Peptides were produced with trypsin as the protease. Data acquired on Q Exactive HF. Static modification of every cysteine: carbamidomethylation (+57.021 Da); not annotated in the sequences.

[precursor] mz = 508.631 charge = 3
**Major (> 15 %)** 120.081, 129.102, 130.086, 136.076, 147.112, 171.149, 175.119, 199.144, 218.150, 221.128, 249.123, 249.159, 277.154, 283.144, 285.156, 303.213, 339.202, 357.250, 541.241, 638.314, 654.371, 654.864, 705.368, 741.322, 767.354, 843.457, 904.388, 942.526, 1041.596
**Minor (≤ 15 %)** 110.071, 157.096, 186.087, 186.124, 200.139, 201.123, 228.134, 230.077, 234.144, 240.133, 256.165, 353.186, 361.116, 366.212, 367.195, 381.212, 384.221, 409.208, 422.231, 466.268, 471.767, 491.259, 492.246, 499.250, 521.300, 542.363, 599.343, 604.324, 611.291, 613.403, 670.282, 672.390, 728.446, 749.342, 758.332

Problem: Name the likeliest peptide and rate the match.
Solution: VVQGVVVDDAGKPLK
Estimated probability: 0.99
Close rivals: none

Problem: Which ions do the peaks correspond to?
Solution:
y1-H2O 129.102
y1-NH3 130.086
y1 147.112
a2 171.149
b2 199.144
internal GVV 256.165
internal VQG 285.156
y3 357.250
b4-H2O 366.212
b4-NH3 367.195
b4 384.221
y8++ 422.231
b5-NH3 466.268
y9++ 471.767
y10++ 521.300
y5 542.363
y12++ 599.343
y6 613.403
y13-H2O++ 654.371
y13-NH3++ 654.864
y8 843.457
y9 942.526
y10 1041.596